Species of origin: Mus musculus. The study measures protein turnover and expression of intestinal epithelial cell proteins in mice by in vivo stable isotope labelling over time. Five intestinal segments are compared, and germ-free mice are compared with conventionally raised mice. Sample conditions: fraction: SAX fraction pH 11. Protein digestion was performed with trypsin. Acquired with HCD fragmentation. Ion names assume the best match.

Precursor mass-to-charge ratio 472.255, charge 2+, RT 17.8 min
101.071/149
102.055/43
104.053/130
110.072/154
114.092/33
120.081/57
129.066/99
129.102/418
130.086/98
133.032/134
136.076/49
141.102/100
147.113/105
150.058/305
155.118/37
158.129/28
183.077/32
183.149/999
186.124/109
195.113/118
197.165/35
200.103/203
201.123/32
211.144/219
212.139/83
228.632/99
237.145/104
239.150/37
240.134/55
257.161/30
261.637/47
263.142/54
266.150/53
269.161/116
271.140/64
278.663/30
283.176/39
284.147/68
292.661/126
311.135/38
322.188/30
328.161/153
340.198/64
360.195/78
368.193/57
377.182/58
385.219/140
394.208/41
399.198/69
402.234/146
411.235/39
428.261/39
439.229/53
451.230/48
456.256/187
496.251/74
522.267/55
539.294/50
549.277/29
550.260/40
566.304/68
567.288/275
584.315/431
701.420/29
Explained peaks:
150.058: y1
263.142: y2
360.195: y3
186.124: b1
257.161: b2
385.219: b3
456.256: b4
228.632: b4²⁺
584.315: b5
292.661: b5²⁺
239.150: b2-H2O
240.134: b2-NH3
368.193: b3-NH3
439.229: b4-NH3
566.304: b5-H2O
567.288: b5-NH3
284.147: b5-NH3²⁺
158.129: a1
428.261: a4
271.140: AQA internal
328.161: QAQ internal
399.198: AQAQ internal
101.071: Imm-Q
104.053: Imm-M
Candidate sequences:
#1 [Carbamidomethyl]-KAQAQPIM: 85%
#2 none of these: 15%
Matched intensity: 40%
Bonds covered: 7 of 7
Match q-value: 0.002
From protein: ATP synthase peripheral stalk subunit b, mitochondrial (Atp5pb, Q9CQQ7)
Residues: 249-256
Organism: Mus musculus
Observed mass: 942.495 Da